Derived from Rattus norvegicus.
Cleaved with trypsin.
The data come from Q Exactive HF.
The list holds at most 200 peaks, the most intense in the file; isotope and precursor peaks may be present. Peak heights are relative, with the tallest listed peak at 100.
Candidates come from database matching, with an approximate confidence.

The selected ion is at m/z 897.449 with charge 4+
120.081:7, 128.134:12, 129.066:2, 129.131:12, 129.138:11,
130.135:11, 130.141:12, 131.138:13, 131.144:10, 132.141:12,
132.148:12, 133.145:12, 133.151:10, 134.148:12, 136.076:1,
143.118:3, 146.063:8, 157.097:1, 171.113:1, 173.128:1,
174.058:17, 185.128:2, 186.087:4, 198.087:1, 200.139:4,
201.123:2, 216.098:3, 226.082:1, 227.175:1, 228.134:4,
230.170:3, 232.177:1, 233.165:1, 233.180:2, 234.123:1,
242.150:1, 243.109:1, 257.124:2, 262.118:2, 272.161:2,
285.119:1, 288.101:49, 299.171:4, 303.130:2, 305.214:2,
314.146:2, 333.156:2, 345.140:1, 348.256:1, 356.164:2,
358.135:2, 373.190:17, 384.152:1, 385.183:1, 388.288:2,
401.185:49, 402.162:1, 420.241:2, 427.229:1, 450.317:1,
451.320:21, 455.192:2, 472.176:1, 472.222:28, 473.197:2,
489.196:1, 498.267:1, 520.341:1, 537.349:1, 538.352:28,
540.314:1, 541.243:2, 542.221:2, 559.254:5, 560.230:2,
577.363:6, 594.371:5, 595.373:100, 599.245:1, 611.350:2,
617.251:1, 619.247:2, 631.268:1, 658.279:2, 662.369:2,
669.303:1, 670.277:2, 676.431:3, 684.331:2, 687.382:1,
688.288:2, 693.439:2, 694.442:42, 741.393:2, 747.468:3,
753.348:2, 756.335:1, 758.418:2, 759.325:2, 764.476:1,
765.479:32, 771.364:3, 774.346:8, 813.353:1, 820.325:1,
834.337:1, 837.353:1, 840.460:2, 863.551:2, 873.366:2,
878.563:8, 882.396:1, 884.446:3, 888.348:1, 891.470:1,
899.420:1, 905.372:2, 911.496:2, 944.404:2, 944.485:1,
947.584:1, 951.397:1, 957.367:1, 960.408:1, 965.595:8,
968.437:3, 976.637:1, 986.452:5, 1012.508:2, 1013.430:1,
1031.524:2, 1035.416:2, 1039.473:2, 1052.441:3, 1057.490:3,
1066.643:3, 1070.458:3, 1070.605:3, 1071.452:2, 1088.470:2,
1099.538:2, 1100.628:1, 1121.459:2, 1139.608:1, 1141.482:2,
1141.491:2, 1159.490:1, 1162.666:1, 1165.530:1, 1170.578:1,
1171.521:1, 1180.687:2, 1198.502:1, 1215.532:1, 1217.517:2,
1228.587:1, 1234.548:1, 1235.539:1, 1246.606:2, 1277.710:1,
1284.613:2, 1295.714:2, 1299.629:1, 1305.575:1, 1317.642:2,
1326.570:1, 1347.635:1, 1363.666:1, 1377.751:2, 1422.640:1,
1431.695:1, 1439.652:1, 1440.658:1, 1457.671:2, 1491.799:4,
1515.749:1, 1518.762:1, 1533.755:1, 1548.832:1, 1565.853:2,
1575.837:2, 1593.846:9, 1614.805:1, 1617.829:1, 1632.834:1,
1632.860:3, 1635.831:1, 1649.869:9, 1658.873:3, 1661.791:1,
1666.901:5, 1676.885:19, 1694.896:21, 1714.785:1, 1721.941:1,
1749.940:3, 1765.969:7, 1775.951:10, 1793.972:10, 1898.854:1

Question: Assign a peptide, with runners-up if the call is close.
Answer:
1) [Acetyl]-MNLASQSGEAGAGQLLFANFNQDNTSLAVGSK[TMTpro] - 99%

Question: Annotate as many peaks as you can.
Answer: 120.08 F immonium, 128.13 reporter, 129.07 internal AG, 129.13 reporter, 129.14 reporter, 130.14 reporter, 130.14 reporter, 131.14 reporter, 131.14 reporter, 132.14 reporter, 132.15 reporter, 133.15 reporter, 133.15 reporter, 134.15 reporter, 143.12 internal AV-CO, 146.06 a1, 157.10 internal VG, 171.11 internal AV, 173.13 internal SL-CO, 174.06 b1, 185.13 internal LA, 186.09 internal GQ, 198.09 internal SQ-H2O, 200.14 internal NL-CO, 201.12 internal SL, 216.10 internal SQ, 227.18 internal LL, 228.13 internal NL, 234.12 internal NF-CO, 242.15 internal QL, 243.11 internal NQ, 257.12 internal AGQ, 262.12 internal NF, 272.16 internal LAS, 285.12 internal SQS-H2O, 288.10 b2, 299.17 internal NLA, 303.13 internal SQS, 305.21 whole tag, 314.15 internal GAGQ, 333.16 internal FAN, 345.14 internal SGEA, 358.14 internal NQD, 373.19 a3, 401.19 b3, 402.16 internal QSGE, 451.32 y1, 455.19 b4-NH3, 472.18 internal NQDN, 472.22 b4, 520.34 y2-H2O, 538.35 y2, 541.24 b5-H2O, 559.25 b5, 577.36 y3-H2O, 595.37 y3, 669.30 b6-H2O, 676.43 y4-H2O, 694.44 y4, 747.47 y5-H2O, 756.34 b7-H2O, 765.48 y5, 774.35 b7, 813.35 b8-H2O, 878.56 y6, 947.58 y7-H2O, 960.41 b9, 965.60 y7, 1013.43 b10-H2O, 1066.64 y8, 1070.46 b11-H2O, 1088.47 b11, 1141.49 b12-H2O, 1162.67 y9-H2O, 1180.69 y9, 1277.71 y10-H2O, 1295.71 y10, 1326.57 b14-H2O, 1439.65 b15-H2O, 1440.66 b15-H2O isotope, 1457.67 b15

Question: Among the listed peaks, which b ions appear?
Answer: b1, b2, b3, b4, b5, b7, b9, b11 and b15.

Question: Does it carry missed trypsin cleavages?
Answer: Zero.

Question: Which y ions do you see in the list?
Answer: y1, y2, y3, y4, y5, y6, y7, y8, y9 and y10.

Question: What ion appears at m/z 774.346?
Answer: For m/z 774.346, the assignment is b7: the first 7 residues (MNLASQS), charge 1+.